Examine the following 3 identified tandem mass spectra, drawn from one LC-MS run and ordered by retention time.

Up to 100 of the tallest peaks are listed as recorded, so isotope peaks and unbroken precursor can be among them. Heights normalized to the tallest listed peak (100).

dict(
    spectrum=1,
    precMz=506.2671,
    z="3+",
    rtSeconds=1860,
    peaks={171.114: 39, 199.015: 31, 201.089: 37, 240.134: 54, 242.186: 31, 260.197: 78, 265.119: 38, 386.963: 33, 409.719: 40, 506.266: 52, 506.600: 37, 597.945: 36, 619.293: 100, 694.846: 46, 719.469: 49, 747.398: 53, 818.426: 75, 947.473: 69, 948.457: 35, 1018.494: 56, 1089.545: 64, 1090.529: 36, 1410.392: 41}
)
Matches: {"KEAVAAEAKDDELK": "high, 99%"}
Intensity explained: 74%
Source protein: High mobility group nucleosome-binding domain-containing protein 5 (Hmgn5, Q9JL35)
Matched peaks:
| m/z | ion |
|---|---|
| 171.114 | internal AV |
| 201.089 | internal EA |
| 240.134 | b2-H2O |
| 242.186 | y2-H2O |
| 260.197 | y2 |
| 409.719 | y7^2 |
| 506.266 | precursor^3 |
| 506.600 | precursor^3 13C |
| 619.293 | y5 |
| 694.846 | y13^2 |
| 747.398 | y6 |
| 818.426 | y7 |
| 947.473 | y8 |
| 1018.494 | y9 |
| 1089.545 | y10 |

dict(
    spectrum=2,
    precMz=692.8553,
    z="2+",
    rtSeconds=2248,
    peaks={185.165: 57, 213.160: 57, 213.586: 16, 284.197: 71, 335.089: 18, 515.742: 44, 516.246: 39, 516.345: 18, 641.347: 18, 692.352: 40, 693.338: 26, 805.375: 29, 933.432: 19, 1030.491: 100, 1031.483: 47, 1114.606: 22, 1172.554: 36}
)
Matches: {"VLAAPQEESNAQK": "fairly high, 90%"}
Intensity explained: 69%
Source protein: Lipid droplet-associated hydrolase (Ldah, Q8BVA5)
Matched peaks:
| m/z | ion |
|---|---|
| 185.165 | a2 |
| 213.160 | b2 |
| 284.197 | b3 |
| 515.742 | y9^2 |
| 516.246 | y9^2 13C |
| 805.375 | y7 |
| 933.432 | y8 |
| 1030.491 | y9 |
| 1172.554 | y11 |

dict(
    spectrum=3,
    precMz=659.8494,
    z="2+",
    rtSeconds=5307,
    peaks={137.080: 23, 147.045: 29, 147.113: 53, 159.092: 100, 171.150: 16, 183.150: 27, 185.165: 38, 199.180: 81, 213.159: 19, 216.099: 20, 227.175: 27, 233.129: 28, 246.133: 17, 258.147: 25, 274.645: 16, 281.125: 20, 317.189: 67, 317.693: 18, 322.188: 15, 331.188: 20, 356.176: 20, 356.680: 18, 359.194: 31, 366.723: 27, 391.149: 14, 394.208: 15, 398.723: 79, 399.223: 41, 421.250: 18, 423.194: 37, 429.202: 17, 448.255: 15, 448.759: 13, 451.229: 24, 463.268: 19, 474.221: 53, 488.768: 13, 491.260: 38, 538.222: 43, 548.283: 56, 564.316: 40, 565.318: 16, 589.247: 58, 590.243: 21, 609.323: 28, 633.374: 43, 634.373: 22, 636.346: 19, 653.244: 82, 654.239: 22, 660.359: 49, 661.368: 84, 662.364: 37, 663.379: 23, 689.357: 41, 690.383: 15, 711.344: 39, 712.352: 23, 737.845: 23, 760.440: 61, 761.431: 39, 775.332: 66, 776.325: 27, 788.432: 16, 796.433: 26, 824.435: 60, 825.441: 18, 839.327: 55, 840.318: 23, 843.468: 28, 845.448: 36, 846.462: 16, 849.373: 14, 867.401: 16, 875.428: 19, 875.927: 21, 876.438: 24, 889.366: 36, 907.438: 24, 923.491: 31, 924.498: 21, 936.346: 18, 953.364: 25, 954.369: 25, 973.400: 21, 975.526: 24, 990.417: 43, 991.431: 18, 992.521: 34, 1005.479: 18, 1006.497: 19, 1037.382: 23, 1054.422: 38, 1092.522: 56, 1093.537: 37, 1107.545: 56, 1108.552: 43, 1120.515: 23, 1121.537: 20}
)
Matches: {"LLSDEDVGLMVK": "fairly high, 90%"}
Intensity explained: 9%
Source protein: Neutrophil cytosol factor 4 (Ncf4, P97369)
Matched peaks:
| m/z | ion |
|---|---|
| 147.113 | y1 |
| 199.180 | a2 |
| 227.175 | b2 |
| 761.431 | y7 |
| 1005.479 | y9 |
| 1092.522 | y10 |

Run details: The material is from Mus musculus. The protein sample was treated with trypsin for digestion. How were the spectra acquired? On Orbitrap Exploris 480, using HCD.